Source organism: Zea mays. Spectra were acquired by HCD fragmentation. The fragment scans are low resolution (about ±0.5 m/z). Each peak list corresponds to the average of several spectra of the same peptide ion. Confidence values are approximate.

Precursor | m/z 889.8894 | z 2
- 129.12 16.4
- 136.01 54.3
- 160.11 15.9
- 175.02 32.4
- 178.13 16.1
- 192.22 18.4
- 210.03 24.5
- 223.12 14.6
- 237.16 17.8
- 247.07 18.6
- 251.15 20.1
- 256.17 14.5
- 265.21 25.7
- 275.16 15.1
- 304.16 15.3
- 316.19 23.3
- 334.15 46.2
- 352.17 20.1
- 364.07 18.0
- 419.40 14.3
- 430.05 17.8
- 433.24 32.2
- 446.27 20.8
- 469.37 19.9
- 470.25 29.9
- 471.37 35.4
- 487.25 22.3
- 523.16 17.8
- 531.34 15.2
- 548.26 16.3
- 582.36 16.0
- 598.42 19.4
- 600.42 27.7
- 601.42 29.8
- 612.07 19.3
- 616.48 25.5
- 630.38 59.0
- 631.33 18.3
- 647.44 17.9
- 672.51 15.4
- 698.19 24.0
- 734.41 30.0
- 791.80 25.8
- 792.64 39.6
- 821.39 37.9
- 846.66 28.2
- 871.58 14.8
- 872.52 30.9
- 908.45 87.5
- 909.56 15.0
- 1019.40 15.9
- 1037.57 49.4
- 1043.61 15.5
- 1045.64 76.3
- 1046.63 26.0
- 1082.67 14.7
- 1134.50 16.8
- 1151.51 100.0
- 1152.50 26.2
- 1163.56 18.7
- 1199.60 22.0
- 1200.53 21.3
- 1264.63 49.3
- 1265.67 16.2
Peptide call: YTSYLNESSSVDEER (prob. 99%)
Theoretical neutral mass: 1777.7643 Da
Share of listed intensity explained: 49%
Order not shown by the fragments: Y1-T2
Fragment ions:
175.02: y(1)
237.16: a(2)
247.07: b(2)-H2O
265.21: b(2)
304.16: y(2)
334.15: b(3)-H2O
352.17: b(3)
433.24: y(3)
487.25: a(4)
548.26: y(4)
600.42: a(5)
647.44: y(5)
734.41: y(6)
821.39: y(7)
871.58: b(7)
908.45: y(8)
909.56: y(8) M+1
1037.57: y(9)
1045.64: b(9)
1046.63: b(9) M+1
1134.50: y(10)-NH3
1151.51: y(10)
1152.50: y(10) M+1
1264.63: y(11)
1265.67: y(11) M+1